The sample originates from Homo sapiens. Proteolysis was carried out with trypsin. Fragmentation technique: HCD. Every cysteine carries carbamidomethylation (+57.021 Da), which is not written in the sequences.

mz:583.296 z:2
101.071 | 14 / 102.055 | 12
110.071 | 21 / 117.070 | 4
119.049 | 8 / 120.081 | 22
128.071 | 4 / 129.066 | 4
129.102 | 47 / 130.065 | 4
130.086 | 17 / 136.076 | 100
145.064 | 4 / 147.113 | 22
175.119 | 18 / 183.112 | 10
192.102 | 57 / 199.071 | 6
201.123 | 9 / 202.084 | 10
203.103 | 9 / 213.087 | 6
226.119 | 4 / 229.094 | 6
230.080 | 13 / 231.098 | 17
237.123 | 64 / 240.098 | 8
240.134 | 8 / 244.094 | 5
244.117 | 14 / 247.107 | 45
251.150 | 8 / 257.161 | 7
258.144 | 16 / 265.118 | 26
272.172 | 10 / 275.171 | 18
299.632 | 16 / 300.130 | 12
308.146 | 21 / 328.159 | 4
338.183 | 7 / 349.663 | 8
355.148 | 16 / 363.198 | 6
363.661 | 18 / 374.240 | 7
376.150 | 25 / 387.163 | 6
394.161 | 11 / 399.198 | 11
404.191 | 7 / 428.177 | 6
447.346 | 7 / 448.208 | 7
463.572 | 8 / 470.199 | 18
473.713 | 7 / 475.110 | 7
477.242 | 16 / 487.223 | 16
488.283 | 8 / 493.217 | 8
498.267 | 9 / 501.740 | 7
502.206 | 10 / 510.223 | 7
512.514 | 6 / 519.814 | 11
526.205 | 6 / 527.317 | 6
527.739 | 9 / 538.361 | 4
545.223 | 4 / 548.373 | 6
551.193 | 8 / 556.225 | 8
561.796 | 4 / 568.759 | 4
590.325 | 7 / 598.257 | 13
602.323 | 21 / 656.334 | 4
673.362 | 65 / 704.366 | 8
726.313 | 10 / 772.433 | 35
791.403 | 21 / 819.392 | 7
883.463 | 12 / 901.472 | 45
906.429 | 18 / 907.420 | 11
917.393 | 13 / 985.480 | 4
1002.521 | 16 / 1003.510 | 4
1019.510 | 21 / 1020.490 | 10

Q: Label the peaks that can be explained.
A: 147.113 = y1 +K | 275.171 = y2 +Q | 374.240 = y3 +V | 488.283 = y4 +N | 602.323 = y5 +N | 673.362 = y6 +A | 772.433 = y7 +V | 901.472 = y8 +E | 1002.521 = y9 +T | 265.118 = b2 +YT | 394.161 = b3 +E | 129.102 = y1-H2O | 130.086 = y1-NH3 | 257.161 = y2-H2O | 258.144 = y2-NH3 | 656.334 = y6-NH3 | 883.463 = y8-H2O | 247.107 = b2-H2O | 376.150 = b3-H2O | 237.123 = a2 | 300.130 = ANN internal | 328.159 = NNV internal | 399.198 = VANN internal | 101.071 = immonium Q | 102.055 = immonium E | 136.076 = immonium Y

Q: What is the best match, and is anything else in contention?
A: YTEVANNVQK 99%